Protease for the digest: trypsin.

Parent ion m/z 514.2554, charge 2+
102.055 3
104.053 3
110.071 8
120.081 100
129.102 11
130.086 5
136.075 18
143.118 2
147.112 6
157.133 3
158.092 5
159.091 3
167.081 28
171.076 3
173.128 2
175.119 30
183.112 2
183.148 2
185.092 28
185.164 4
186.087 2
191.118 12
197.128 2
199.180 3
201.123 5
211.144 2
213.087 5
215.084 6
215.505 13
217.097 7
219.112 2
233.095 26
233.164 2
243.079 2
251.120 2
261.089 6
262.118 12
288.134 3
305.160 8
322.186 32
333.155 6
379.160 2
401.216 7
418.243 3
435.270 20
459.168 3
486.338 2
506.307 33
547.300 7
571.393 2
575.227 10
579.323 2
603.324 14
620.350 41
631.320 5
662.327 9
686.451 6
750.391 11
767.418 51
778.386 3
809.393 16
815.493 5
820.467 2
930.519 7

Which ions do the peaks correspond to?
- y1 +R, 175.119
- y2 +F, 322.186
- y3 +L, 435.270
- y4 +A, 506.307
- y5 +N, 620.350
- y6 +F, 767.418
- b2 +EM, 261.089
- y1-NH3, 158.092
- y2-NH3, 305.160
- y3-NH3, 418.243
- y5-NH3, 603.324
- y6-NH3, 750.391
- b2-H2O, 243.079
- b5-H2O, 575.227
- a1, 102.055
- a2, 233.095
- internal-NA, 186.087
- internal-FN, 262.118
- internal-FNA, 333.155
- M immonium, 104.053
- F immonium, 120.081

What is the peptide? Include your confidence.
1) EMFNALFR (confident, 99%)

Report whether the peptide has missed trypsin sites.
No missed cleavages.

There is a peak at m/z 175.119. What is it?
m/z 175.119 is identified as y1, representing the last residue (R), charge 1+.

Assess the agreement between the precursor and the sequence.
Using the theoretical m/z of 514.2551, one obtains an error of +0.5 ppm.